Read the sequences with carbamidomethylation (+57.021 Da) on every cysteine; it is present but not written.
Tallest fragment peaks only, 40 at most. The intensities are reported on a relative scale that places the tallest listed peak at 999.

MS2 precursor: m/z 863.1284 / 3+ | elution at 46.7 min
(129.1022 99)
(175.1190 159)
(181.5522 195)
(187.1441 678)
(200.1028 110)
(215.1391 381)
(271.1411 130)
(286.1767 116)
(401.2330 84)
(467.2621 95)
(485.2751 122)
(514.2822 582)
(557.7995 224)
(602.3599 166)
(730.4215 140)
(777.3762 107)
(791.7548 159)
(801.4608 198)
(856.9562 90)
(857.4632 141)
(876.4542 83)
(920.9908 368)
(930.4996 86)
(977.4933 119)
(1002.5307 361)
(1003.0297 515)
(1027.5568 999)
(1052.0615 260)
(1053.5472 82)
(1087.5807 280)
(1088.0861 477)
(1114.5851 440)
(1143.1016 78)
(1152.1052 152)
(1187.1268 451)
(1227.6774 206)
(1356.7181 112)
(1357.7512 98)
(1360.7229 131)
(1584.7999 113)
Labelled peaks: y1 at 175.1190; y5 at 602.3599; y6 at 730.4215; y7 at 801.4608; y7^2+ at 401.2330; y8 at 930.4996; y9 at 1027.5568; y9^2+ at 514.2822; y10 at 1114.5851; y10^2+ at 557.7995; y11 at 1227.6774; y12 at 1356.7181; y15^2+ at 856.9562; y17^2+ at 920.9908; y18^2+ at 1002.5307; y19^2+ at 1052.0615; y20^2+ at 1087.5807; y22^2+ at 1187.1268; y22^3+ at 791.7548; b2 at 215.1391; b3 at 286.1767; b5 at 485.2751; b13 at 1360.7229; y21-NH3^2+ at 1143.1016; b5-H2O at 467.2621; a2 at 187.1441; prec-NH3^3+ at 857.4632; int(AQ) at 200.1028; int(AQA) at 271.1411; y18^2+ 13C at 1003.0297; y20^2+ 13C at 1088.0861
Best candidate: TIAQAVYGAKDIELSPEAQAKIDR
Estimated confidence: 99%
Modifications: none | Monoisotopic mass: 2586.3653 Da | Share of listed intensity explained: 89% | Bond coverage: 16 of 23 | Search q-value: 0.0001 | From protein: Monofunctional C1-tetrahydrofolate synthase, mitochondrial (MTHFD1L, Q6UB35) | Protein positions: 871-894 | Protein's organism: Homo sapiens | Residues whose order the peaks leave open: T1-I2, G8-A9, K10-I12, A20-D23

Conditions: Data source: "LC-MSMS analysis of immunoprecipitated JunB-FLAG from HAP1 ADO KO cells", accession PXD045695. Organism(s): Homo sapiens. The sample: strain: HAP1; material: cells; genotype: ADO knockout, transfected with JUNB-FLAG plasmid; health: chronic myelogenous leukemia derived cell line; treatment: non-targeting control siRNA; dose: 25 nM siRNA; medium: IMDM; extract: JUNB-FLAG immunoprecipitation (Flag-Trap), Arg-C digest. MS2 spectra: HCD, acquired on Orbitrap Eclipse.